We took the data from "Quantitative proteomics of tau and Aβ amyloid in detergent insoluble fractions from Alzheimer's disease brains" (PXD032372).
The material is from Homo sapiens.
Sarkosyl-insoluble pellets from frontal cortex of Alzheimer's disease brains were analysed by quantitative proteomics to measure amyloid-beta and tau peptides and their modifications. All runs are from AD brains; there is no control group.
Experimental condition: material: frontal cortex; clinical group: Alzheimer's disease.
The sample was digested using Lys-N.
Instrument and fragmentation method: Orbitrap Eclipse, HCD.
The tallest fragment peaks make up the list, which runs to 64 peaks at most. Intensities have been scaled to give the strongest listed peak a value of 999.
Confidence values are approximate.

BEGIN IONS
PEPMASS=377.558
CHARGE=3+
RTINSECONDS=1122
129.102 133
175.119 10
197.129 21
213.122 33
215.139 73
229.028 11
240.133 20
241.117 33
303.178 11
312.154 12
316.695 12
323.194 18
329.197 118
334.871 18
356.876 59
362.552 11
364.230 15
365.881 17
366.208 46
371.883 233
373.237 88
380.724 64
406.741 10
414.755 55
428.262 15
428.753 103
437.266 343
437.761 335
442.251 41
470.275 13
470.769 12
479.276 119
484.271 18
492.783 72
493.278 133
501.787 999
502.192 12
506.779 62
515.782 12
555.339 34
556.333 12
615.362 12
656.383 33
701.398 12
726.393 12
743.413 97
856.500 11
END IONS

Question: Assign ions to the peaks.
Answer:
y2	303.178
y6^2+	380.724
y7^2+	437.266
y8^2+	501.787
b7^2+	414.755
y3-NH3	442.251
y4-NH3	555.339
y5-NH3	656.383
y6-NH3	743.413
y7-NH3	856.500
y7-H2O^2+	428.262
y7-NH3^2+	428.753
y8-H2O^2+	492.783
y8-NH3^2+	493.278
b2-H2O	240.133
b2-NH3	241.117
p-NH3^3+	371.883
int TL-H2O	197.129
int TL	215.139

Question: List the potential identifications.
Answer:
#1 KELSTLRRQ, 99%

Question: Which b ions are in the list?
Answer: b7.

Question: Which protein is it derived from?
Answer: Spectrin alpha chain, non-erythrocytic 1 (SPTAN1, Q13813), residues 30 to 38.